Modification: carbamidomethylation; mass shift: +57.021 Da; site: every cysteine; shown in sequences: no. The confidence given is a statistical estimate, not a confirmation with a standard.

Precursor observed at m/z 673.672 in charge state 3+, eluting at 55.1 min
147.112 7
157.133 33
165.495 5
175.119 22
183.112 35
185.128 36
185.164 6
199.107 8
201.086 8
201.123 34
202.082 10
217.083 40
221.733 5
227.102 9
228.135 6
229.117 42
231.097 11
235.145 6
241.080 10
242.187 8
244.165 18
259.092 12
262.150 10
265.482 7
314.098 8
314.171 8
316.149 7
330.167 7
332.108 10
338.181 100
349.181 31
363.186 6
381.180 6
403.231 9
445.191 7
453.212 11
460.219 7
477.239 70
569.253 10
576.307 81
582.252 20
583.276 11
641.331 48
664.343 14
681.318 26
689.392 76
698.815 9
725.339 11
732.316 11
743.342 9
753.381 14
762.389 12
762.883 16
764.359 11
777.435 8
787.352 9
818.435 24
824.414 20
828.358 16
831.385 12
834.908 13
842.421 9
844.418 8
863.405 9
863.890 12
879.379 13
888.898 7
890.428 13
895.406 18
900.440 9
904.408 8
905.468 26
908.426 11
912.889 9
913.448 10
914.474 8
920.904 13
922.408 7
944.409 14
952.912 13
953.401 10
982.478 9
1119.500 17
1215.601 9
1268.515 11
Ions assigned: y1 (175.12) | a2 (231.10) | b2-H2O (241.08) | b2 (259.09) | y2 (262.15) | int. SEL (330.17) | y3 (349.18) | y4-NH3 (460.22) | y4 (477.24) | y5 (576.31) | y6 (689.39) | b6-H2O (725.34) | b14-H2O^2 (762.88) | y7 (818.44) | y15^2 (824.41) | b7 (842.42) | y8 (905.47) | b9-H2O (982.48)
Match: EELNKEVASNSELVQSSR
Certainty: 0.99
Other possibilities: none
Modified residues: none; Monoisotopic mass: 2017.9916 Da; Explained intensity: 31%; Backbone bonds with an ion: 11 of 17; Species: Homo sapiens; Termini: one end was not made by the enzyme; Residues whose order the peaks leave open: N4-V7, A8-N10

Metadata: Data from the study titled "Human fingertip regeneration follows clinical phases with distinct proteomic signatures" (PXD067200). organism=Homo sapiens. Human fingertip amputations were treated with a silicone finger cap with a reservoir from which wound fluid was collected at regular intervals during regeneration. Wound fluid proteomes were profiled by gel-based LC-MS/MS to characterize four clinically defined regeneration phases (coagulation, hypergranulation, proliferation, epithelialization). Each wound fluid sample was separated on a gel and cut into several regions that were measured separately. Sample details: material: wound fluid; clinical group: fingertip amputation wound; treatment: silicone finger cap. Cleavage enzyme: trypsin. Source instrument: Q Exactive HF.